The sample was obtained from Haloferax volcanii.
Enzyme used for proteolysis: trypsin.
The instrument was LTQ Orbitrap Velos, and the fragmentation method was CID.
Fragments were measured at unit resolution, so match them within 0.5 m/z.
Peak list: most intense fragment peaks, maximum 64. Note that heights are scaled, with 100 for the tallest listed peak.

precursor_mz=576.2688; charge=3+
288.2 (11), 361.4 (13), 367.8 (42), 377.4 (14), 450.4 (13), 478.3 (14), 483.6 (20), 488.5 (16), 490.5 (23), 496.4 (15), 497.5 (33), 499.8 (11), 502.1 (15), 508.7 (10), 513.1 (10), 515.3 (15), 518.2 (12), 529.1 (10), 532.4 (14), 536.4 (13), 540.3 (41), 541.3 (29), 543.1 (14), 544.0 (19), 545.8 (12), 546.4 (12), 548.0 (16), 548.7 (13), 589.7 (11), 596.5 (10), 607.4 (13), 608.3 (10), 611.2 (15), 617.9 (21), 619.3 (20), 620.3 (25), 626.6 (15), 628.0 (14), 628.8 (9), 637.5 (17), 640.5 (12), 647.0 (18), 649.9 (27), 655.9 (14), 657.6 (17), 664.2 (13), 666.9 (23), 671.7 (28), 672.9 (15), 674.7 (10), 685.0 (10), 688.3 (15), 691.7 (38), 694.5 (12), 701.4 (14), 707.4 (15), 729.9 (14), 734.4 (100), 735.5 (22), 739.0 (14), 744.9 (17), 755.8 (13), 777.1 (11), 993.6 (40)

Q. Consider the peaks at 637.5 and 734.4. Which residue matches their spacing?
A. That is a gap of 96.9, so it matches proline (P) (residue mass 97.1).

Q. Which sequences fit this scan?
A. TDKEGFDEAPFEVSR (confident)

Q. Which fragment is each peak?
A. 361.4 is y3, 367.8 is y6(2+), 490.5 is y4, 497.5 is b9(2+), 637.5 is y5, 691.7 is y12(2+), 734.4 is y6, 735.5 is y6 isotope, 777.1 is b14(2+), 993.6 is b9

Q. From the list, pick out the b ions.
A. b9 and b14.

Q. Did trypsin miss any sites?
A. 1 in total, after K3.

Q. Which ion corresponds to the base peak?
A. That peak, m/z 734.4, is y6: the last 6 residues (PFEVSR), charge 1+.